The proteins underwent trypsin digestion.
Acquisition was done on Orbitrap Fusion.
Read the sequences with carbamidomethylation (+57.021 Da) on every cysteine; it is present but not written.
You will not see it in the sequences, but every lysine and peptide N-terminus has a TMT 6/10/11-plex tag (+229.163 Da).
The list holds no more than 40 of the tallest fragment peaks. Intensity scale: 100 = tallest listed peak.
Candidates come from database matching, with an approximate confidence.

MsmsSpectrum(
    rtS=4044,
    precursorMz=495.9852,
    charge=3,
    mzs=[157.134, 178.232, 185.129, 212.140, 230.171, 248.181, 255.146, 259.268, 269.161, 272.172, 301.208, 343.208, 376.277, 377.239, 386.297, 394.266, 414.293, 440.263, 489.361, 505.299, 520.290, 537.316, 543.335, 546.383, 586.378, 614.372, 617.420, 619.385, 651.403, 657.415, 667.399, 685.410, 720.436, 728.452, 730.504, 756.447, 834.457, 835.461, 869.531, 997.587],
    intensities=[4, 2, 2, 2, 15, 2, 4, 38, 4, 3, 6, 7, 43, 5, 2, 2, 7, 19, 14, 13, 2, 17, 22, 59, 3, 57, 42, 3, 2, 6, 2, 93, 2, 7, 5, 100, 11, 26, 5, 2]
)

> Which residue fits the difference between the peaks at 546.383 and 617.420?
The residue matching the gap of 71.037 is alanine (A), residue mass 71.037.

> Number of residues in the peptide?
A total of 11 residues.

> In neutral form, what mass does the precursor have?
Subtract 1.00728 from the m/z and multiply the result by 3: 1484.934 Da.

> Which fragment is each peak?
- y1 +K, 376.277
- y2 +I, 489.361
- y3 +G, 546.383
- y4 +A, 617.420
- y5 +I, 730.504
- b1 +A, 301.208
- b2 +I, 414.293
- b3 +E, 543.335
- b4 +A, 614.372
- b5 +A, 685.410
- b6 +A, 756.447
- b7 +I, 869.531
- b9 +AG, 997.587
- b5-H2O, 667.399
- a2, 386.297
- a4, 586.378
- a5, 657.415
- a6, 728.452
- int(AI-CO), 157.134
- int(AI), 185.129
- tag ion, 230.171

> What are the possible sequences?
AIEAAAIAGIK
Confidence in the match: 0.99
Probable second peptide in the scan: FQLTDIPPAPR (3+), giving y2 272.172, y3 343.208, y4 440.263, b2 505.299, y5 537.316, b5 834.457